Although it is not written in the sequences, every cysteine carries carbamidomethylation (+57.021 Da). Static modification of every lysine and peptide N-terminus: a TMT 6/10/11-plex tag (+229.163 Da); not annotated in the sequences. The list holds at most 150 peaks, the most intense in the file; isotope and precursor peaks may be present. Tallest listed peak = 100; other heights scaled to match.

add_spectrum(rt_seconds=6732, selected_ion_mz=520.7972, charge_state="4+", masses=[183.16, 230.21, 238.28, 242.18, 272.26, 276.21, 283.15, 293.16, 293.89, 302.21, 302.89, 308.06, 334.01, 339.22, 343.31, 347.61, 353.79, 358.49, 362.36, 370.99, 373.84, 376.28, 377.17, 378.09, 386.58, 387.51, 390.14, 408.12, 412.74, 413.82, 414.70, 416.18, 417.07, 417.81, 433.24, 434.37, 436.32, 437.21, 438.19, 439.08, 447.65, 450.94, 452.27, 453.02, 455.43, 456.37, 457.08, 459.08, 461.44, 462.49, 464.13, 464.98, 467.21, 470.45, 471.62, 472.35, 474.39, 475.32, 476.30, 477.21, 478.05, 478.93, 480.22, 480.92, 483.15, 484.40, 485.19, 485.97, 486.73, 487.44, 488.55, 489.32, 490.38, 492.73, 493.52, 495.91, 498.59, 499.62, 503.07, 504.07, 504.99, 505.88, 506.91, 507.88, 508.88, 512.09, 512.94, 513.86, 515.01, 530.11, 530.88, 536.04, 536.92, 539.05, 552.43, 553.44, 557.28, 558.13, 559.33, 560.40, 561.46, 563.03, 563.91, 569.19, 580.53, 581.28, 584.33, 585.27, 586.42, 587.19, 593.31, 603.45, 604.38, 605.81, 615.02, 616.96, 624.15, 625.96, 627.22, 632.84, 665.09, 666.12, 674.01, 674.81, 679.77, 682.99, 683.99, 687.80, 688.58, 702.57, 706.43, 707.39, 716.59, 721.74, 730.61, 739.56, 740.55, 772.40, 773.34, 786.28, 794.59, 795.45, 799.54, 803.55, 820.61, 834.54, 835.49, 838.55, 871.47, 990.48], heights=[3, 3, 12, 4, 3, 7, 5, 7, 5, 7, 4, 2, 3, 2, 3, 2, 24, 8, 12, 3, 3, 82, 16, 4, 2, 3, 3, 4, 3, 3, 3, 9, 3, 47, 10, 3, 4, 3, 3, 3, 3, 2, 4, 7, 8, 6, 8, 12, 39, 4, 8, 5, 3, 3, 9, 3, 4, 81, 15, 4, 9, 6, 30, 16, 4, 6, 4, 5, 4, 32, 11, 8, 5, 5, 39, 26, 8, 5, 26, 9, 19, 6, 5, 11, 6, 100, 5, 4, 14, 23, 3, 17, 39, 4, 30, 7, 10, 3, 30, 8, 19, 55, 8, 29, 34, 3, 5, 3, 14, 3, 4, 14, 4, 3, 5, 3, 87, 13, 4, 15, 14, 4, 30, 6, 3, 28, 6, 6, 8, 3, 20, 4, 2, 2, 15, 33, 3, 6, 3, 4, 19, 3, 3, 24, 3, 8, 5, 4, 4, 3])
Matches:
1. ISEFQSSIENLQVK (confidence 0.99)
PTMs: only the fixed ones; Calculated monoisotopic mass: 2079.1618 Da; Precursor error: -1.0 ppm; Explained intensity: 43%; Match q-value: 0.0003; Protein match: Guanine nucleotide exchange factor VAV2 (VAV2, P52735); Location: 386-399; Observed mass: 2079.160 Da; Residues whose order the peaks leave open: S2-E3
Annotation:
  238.28 y2(2+)
  343.31 b1
  376.28 y1
  377.17 y1 M+1
  475.32 y2
  476.30 y2 M+1
  480.22 y6(2+)
  495.91 b7-18(2+)
  504.99 b7(2+)
  536.92 y7(2+)
  552.43 b8-18(2+)
  559.33 b3
  560.40 b3 M+1
  561.46 b8(2+)
  580.53 y8(2+)
  586.42 y3-17
  603.45 y3
  604.38 y3 M+1
  624.15 y9(2+)
  625.96 b9(2+)
  674.01 b10-18(2+)
  682.99 b10(2+)
  706.43 b4
  707.39 b4 M+1
  730.61 b11-18(2+)
  739.56 b11(2+)
  794.59 b12-18(2+)
  803.55 b12(2+)
  834.54 b5
  835.49 b5 M+1

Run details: The sample was prepared from Homo sapiens. Proteolysis: trypsin. Spectra from Orbitrap Fusion Lumos, fragmentation method CID. The fragment scans are low resolution (about ±0.5 m/z).